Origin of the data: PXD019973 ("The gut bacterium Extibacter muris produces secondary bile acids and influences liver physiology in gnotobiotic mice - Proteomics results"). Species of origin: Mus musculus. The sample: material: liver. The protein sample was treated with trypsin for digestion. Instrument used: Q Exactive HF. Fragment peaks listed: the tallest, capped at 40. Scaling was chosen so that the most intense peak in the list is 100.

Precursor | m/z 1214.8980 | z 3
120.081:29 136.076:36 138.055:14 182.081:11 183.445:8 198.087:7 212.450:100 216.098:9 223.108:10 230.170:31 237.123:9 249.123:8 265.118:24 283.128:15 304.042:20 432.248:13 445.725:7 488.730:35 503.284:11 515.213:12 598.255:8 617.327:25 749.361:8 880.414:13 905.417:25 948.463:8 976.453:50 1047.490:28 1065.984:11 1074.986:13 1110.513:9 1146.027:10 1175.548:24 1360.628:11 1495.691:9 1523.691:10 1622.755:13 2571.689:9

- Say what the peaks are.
  * 120.081 = immonium F
* 136.076 = immonium Y
* 182.081 = y1
* 198.087 = int(QS-H2O)
* 216.098 = int(QS)
* 230.170 = intact tag
* 249.123 = int(FT)
* 265.118 = y2-H2O
* 283.128 = y2
* 432.248 = b2
* 503.284 = b3
* 515.213 = y4-H2O
* 617.327 = b4
* 880.414 = b14^2+
* 905.417 = b6
* 948.463 = a7
* 976.453 = b7
* 1047.490 = b8
* 1065.984 = b19-H2O^2+
* 1074.986 = b19^2+
* 1110.513 = b20^2+
* 1146.027 = b21^2+
* 1175.548 = b9
* 1360.628 = b11
* 1495.691 = a12
* 1523.691 = b12
* 1622.755 = b13

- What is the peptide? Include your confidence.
  [TMT6plex]-AMANC[Carbamidomethyl]QAAQGQYVHTGSSGAAATQSLFTASYTY 99%

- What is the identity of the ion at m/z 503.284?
  The peak at m/z 503.284 is the ion b3, which here means the first 3 residues (AMA), charge 1+.

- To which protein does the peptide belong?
  Fructose-bisphosphate aldolase B (Aldob, Q91Y97), residues 332 to 364.